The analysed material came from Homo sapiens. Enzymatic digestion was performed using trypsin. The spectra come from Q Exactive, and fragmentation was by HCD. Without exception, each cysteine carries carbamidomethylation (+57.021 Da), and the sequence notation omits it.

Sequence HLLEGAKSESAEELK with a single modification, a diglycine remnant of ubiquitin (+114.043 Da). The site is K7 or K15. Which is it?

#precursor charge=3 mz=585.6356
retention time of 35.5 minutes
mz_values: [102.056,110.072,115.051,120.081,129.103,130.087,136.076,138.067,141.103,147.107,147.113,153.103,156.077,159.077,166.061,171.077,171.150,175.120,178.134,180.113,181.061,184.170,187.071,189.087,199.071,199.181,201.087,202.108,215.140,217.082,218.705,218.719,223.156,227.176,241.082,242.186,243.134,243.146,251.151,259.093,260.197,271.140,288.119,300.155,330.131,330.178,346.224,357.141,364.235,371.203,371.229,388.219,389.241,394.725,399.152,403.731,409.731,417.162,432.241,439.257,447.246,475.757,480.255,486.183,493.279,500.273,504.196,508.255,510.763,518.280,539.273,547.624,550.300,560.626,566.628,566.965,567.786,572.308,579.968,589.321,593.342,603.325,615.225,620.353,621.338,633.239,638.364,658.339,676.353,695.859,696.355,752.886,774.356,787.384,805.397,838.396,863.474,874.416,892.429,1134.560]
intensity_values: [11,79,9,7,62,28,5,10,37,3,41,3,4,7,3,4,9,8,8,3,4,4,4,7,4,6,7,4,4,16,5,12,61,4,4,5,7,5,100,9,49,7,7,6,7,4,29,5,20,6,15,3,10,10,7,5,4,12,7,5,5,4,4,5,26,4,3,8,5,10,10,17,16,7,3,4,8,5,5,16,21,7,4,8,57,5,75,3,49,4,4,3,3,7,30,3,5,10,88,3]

When tested against y2 at 260.197, y6 at 676.353 and y8 at 892.429, the placement at K7 holds and the placement at K15 does not. The modification is located at K7, i.e. HLLEGAK(gg)SESAEELK.

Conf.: almost certain
Fragment assignments: 251.15 [b2], 892.43 [y8], 110.07 [Imm-H], 129.10 [y1-H2O], 223.16 [a2], 621.34 [b6], 676.35 [y6], 260.20 [y2], 147.11 [y1], 805.40 [y7], 346.22 [b3-H2O], 130.09 [y1-NH3], 493.28 [b4], 593.34 [a6], 364.24 [b3], 589.32 [y5], 550.30 [b5], 217.08 [SE internal], 371.23 [y3-H2O], 417.16 [ESAE internal], 102.06 [Imm-E], 874.42 [y8-H2O], 518.28 [y4], 389.24 [y3], 259.09 [EE internal], 567.79 [y9^2], 288.12 [ESA internal], 189.09 [SE-CO internal], 432.24 [b7^2], 330.13 [AEE internal], 787.38 [y7-H2O], 159.08 [SA internal], 243.13 [LE internal], 201.09 [AE internal], 603.33 [b6-H2O], 199.18 [LL-CO internal], 300.16 [LEG internal], 371.20 [GAK(gg) internal], 242.19 [y2-H2O], 863.47 [b7], 475.76 [b8^2], 199.07 [SE-H2O internal], 215.14 [LE-CO internal], 227.18 [LL internal], 500.27 [y4-H2O], 330.18 [K(gg)S internal], 187.07 [EG internal], 241.08 [EE-H2O internal], 752.89 [y13^2], 658.34 [y6-H2O], 1134.56 [y9]